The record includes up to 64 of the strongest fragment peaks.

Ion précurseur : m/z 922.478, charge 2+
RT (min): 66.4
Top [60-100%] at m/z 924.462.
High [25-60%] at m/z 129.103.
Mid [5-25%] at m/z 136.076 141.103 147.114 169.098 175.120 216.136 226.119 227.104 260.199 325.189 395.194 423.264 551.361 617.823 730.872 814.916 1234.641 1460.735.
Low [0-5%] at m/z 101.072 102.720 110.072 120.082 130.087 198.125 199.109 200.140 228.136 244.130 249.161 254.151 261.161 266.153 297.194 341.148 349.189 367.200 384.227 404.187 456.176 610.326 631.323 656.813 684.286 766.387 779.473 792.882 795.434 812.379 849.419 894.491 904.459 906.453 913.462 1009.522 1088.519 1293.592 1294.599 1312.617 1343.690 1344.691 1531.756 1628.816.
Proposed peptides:
1) SKPAPEPQDDIDKYLK	99%
Elemental formula: C82H130N20O28 | Explained intensity: 52% | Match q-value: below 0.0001 | Protein's organism: Candida albicans | Observed mass: 1842.941 Da
Peak assignments: 147.114 -> y1, 260.199 -> y2, 423.264 -> y3, 551.361 -> y4, 779.473 -> y6, 894.491 -> y7, 1009.522 -> y8, 1234.641 -> y10, 617.823 -> y10++, 1460.735 -> y12, 730.872 -> y12++, 1531.756 -> y13, 766.387 -> y13++, 1628.816 -> y14, 814.916 -> y14++, 216.136 -> b2, 384.227 -> b4, 610.326 -> b6, 1293.592 -> b12, 792.882 -> b14++, 849.419 -> b15++, 129.103 -> y1-H2O, 130.087 -> y1-NH3, 198.125 -> b2-H2O, 199.109 -> b2-NH3, 367.200 -> b4-NH3, 913.462 -> precursor-H2O++, 266.153 -> internal-PAP, 297.194 -> internal-KPA, 341.148 -> internal-PQD, 395.194 -> internal-PAPE, 456.176 -> internal-PQDD, 684.286 -> internal-PQDDID, 101.072 -> imm. Q, 136.076 -> imm. Y, 1294.599 -> b12 13C

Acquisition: The sample under study is from Candida albicans. The sample: material: isolated mitochondria; extract: FASP trypsin digest. For digestion, trypsin was used. Mass spectrometer LTQ Orbitrap Elite, fragmentation HCD.